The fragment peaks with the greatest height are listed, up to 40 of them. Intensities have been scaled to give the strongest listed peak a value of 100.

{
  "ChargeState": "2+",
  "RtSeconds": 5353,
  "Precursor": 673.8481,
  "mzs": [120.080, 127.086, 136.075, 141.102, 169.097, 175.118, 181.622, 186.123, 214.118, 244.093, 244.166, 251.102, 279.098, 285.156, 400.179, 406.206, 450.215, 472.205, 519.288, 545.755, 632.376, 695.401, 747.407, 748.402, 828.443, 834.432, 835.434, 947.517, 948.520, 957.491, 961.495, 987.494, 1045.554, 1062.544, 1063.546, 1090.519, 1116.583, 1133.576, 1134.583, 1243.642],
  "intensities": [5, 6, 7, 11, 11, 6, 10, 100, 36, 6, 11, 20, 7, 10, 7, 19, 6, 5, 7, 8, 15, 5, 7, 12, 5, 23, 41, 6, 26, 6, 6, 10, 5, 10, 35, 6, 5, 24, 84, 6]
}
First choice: NVADLSDLISSGR
Reliability: 99%
Modifications: none
Formula: C55H95N17O22
Calculated monoisotopic mass: 1345.6838 Da
Precursor mass error: -1.6 ppm
Explained intensity: 42%
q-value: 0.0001
Assignments:
y1: 175.118
a2: 186.123
b2: 214.118
b3: 285.156
b4: 400.179
y4: 406.206
y5: 519.288
y6: 632.376
y7: 747.407
y8: 834.432
y9: 947.517
y10: 1062.544
y11: 1133.576

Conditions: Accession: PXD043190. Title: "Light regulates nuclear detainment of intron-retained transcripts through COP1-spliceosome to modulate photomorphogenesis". The sample derives from Arabidopsis thaliana. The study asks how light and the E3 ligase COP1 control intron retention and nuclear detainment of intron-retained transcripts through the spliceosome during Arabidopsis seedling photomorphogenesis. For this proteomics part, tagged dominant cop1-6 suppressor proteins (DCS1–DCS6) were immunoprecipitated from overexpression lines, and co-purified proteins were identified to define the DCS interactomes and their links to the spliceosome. Sample conditions: genotype: DCS1 overexpression (YFP tag); treatment: immunoprecipitation bait DCS1 (YFP tag). Digestion of the proteins employed trypsin. MS instrument: Orbitrap Fusion | fragmentation: HCD.